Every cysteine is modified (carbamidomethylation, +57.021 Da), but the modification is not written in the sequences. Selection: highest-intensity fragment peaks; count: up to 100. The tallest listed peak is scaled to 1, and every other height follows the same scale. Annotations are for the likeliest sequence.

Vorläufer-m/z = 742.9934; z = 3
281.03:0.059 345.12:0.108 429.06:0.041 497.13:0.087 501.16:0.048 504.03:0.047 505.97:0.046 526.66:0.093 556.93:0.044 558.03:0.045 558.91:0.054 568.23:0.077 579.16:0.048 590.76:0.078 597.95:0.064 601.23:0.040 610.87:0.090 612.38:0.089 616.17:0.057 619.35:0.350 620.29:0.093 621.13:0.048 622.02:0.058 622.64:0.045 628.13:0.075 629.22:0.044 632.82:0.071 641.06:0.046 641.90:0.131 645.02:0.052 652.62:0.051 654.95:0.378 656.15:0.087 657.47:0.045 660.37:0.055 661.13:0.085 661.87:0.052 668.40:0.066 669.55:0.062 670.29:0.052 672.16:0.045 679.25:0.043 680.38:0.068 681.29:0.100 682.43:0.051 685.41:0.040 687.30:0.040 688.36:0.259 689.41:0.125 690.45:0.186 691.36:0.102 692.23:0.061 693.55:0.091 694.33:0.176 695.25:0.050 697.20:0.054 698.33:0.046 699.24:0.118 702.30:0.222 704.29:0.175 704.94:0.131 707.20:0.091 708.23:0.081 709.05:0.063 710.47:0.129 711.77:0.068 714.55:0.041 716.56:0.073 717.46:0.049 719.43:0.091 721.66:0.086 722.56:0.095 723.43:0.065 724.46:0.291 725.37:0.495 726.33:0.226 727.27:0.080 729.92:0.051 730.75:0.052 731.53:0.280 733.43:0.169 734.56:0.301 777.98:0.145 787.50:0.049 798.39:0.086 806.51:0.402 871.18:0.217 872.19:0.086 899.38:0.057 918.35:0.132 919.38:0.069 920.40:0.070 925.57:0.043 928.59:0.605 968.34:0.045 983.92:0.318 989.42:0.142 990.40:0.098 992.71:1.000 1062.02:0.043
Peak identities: 619.35 y10++ | 654.95 y11++ +A | 704.29 y12++ +V | 777.98 y13++ +F | 806.51 y14++ +G | 871.18 y15++ +E | 928.59 y16++ +D | 992.71 y17++ +Q | 616.17 b5+ | 681.29 y5-NH3+ | 682.43 y5-NH3+ iso1
Proposed sequence: DQQDEGFVAGPEQQQEHER
Estimated confidence: 99%
Not ruled out: none found
Modifications: none
Elemental formula: C91H135N29O37
Error: +0.5 ppm
Bond coverage: 8 of 18
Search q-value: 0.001
Order not fixed by the main ion series: D1-Q2, G10-R19

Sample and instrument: Peptides were generated by digestion with trypsin. Fragmentation type: CID. Low-resolution MS/MS; allow 0.5 m/z on fragment masses.